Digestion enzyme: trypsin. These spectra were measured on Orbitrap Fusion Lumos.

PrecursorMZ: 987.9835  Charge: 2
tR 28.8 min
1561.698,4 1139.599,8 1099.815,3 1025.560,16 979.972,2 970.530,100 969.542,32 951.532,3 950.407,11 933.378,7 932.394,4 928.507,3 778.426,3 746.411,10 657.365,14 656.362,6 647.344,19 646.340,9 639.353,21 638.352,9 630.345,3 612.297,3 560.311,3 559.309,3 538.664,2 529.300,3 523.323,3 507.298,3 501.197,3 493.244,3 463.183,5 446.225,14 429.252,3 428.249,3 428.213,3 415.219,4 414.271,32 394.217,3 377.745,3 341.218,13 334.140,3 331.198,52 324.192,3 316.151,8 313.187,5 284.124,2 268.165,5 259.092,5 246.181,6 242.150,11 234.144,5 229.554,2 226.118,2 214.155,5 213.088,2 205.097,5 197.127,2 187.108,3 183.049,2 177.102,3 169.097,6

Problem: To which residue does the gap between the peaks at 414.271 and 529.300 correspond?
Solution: The spacing of 115.029 matches aspartate (D), whose residue mass is 115.027.

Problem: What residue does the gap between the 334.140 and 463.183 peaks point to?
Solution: A difference of 129.043 is observed; it matches glutamate (E), residue mass 129.043.

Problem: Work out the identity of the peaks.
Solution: y2 (246.181), y4 (414.271), y5 (529.300), y6 (630.345), y9 (928.507), y10 (1025.560), y11 (1139.599), b2 (205.097), b3 (334.140), b4 (463.183), b8 (950.407), b14 (1561.698), b8-H2O (932.394), b8-NH3 (933.378), a2 (177.102), internal-PAV (268.165), internal-DPA (284.124), internal-PNALTD (612.297)

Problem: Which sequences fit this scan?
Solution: GFEEMNKNPNALTDPAVK
Conf.: high, 99%
Alternatives: none

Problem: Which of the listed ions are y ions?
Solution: y2, y4, y5, y6, y9, y10 and y11.

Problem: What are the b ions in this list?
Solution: b2, b3, b4, b8 and b14.

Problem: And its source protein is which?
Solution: RagB/SusD domain protein (Fjoh_2712, A5FGD1), residues 25 to 42.